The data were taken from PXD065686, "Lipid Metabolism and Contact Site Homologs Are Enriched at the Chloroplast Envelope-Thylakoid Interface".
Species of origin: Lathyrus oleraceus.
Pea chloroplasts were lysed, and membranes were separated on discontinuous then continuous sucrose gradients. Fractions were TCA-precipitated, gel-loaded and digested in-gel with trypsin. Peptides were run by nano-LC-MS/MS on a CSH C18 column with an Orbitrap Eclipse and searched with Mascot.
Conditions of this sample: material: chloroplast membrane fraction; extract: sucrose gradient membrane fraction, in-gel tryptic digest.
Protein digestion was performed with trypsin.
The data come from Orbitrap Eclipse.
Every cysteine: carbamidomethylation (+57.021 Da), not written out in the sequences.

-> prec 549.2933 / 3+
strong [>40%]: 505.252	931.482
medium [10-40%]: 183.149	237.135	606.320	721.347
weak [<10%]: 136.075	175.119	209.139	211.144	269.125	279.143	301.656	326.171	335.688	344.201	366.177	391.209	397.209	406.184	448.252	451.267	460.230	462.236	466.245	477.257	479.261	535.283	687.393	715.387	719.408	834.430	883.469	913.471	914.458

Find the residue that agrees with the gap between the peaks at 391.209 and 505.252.
The gap is 114.043, which matches asparagine (N), residue mass 114.043.

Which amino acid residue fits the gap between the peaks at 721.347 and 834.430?
The interval measures 113.083 and matches leucine or isoleucine (L/I), residue mass 113.084.

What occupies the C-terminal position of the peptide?
R, that is, arginine.

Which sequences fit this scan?
HVPGNPIPLDASVSSR - very high

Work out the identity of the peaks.
mz,ion
931.48,y9
505.25,b5
237.14,b2
606.32,y6
721.35,y7
183.15,int PI-CO
269.13,int PGN
466.25,y9 2+
834.43,y8
715.39,b7
209.14,a2
913.47,y9-H2O
326.17,int PLD
535.28,y5
479.26,int PGNPI
391.21,b4
301.66,b6 2+
914.46,y9-NH3
366.18,int PGNP
477.26,a5
211.14,int PI
397.21,int PLDA
687.39,a7
175.12,y1
448.25,y4

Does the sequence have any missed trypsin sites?
Zero missed sites.